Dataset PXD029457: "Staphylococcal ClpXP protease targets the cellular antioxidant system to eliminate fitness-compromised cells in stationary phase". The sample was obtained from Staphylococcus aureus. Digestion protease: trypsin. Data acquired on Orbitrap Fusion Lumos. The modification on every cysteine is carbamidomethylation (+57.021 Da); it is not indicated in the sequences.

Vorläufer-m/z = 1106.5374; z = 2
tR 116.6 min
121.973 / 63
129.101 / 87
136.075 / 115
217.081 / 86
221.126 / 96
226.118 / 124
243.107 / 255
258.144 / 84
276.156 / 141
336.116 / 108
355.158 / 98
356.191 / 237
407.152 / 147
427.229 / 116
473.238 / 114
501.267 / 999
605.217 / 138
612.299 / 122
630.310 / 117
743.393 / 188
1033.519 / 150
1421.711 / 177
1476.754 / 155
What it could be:
* TDAGYDIFSAETVVLEPQEK 90%
Share of listed intensity explained: 63% | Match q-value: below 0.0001 | Measured neutral mass: 2211.060 Da | Residues the ladder does not order: T1-D2, A3-I7, F8-V14, P17-Q18, E19-K20
Identified fragments:
121.973 / 63 n/a
129.101 / 87 y1-H2O
136.075 / 115 imm. Y
217.081 / 86 b2
221.126 / 96 n/a
226.118 / 124 int. PQ
243.107 / 255 n/a
258.144 / 84 y2-H2O
276.156 / 141 y2
336.116 / 108 n/a
355.158 / 98 int. EPQ
356.191 / 237 n/a
407.152 / 147 n/a
427.229 / 116 n/a
473.238 / 114 n/a
501.267 / 999 y4
605.217 / 138 b6-H2O
612.299 / 122 y5-H2O
630.310 / 117 y5
743.393 / 188 y6
1033.519 / 150 n/a
1421.711 / 177 n/a
1476.754 / 155 y13